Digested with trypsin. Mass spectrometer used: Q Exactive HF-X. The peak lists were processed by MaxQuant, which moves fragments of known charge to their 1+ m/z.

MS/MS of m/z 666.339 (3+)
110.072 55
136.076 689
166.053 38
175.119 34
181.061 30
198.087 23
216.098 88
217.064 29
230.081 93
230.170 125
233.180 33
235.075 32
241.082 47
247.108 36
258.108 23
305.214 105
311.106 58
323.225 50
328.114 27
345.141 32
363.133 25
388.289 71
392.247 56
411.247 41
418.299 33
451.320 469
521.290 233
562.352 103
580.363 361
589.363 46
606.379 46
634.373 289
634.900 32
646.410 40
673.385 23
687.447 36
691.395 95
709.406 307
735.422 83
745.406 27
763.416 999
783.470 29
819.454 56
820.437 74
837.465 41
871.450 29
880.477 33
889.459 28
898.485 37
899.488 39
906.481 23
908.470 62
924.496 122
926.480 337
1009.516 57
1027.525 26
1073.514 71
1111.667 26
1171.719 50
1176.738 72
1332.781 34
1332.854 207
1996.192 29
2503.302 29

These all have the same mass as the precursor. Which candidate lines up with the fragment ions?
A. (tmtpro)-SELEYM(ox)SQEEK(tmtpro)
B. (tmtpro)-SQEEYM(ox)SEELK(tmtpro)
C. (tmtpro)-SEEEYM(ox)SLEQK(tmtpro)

A
Matched b and y ions: 11 for A, 2 for B and 3 for C.

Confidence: 99%
Explained peaks: 136.076 (imm(Y)); 198.087 (internal-SQ-18); 216.098 (internal-SQ); 217.064 (internal-M(ox)S-18); 235.075 (internal-M(ox)S); 258.108 (internal-QE); 305.214 (cleaved tag); 311.106 (internal-YM(ox)); 345.141 (internal-SQE); 363.133 (internal-M(ox)SQ); 392.247 (b1); 451.320 (y1); 521.290 (b2); 562.352 (y2-18); 580.363 (y2); 606.379 (a3); 634.373 (b3); 691.395 (y3-18); 709.406 (y3); 735.422 (a4); 745.406 (b4-18); 763.416 (b4); 819.454 (y4-18); 820.437 (y4-17); 837.465 (y4); 898.485 (a5); 899.488 (a5+i); 906.481 (y5-18); 908.470 (b5-18); 924.496 (y5); 926.480 (b5); 1009.516 (b6-64); 1073.514 (b6)